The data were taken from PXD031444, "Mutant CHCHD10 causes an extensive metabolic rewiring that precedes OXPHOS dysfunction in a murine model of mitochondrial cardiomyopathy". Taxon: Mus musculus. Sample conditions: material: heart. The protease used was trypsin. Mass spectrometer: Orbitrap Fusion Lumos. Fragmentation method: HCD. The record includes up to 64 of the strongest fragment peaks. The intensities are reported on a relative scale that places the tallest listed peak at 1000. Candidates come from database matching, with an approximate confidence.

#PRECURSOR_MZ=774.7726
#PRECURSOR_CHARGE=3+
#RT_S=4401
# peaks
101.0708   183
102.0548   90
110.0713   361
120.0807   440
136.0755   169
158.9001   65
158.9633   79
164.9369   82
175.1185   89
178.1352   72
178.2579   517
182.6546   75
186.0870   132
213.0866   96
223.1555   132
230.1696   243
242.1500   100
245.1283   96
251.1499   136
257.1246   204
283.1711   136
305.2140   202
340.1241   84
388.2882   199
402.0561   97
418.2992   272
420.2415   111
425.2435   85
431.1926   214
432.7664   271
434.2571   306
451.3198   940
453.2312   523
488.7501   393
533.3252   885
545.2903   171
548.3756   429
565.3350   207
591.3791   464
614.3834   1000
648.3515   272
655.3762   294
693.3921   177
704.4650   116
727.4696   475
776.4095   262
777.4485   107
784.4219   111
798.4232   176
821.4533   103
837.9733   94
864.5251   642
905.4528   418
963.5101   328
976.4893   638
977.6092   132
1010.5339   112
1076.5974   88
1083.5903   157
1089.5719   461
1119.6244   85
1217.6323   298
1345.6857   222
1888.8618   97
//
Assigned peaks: y1 +K[TMTpro] = 451.3198 | y2 +Y = 614.3834 | y3 +L = 727.4696 | y4 +H = 864.5251 | y4^2 = 432.7664 | y5 +I = 977.6092 | y11^2 = 837.9733 | b1 +[TMTpro]-D = 420.2415 | b2 +I = 533.3252 | b3 +D = 648.3515 | b4 +Q = 776.4095 | b5 +E = 905.4528 | b6 +A = 976.4893 | b7 +L = 1089.5719 | b8 +Q = 1217.6323 | b9 +Q = 1345.6857 | b11^2 +IH = 798.4232 | internal IH-28 = 223.1555 | internal LQ = 242.1500 | internal IH = 251.1499 | internal QQ = 257.1246 | imm(Q) = 101.0708 | imm(E) = 102.0548 | imm(H) = 110.0713 | imm(Y) = 136.0755 | intact tag = 305.2140
Hits:
1. [TMTpro]-DIDQEALQQIHLYK[TMTpro] (prob. 0.99)
PTMs: a TMTpro tag on the N-terminus and a TMTpro tag on K14
Elemental formula: C92[13C]14H170N22[15N]4O31
Calculated mass: 2321.2876 Da
Error: +3.6 ppm
Share of listed intensity explained: 55%
Source protein: RIKEN cDNA 2700097O09 gene (2700097O09Rik, Q6PGK3)
Position in protein: 286-299
Neutral mass: 2321.296 Da
Order taken from the database: none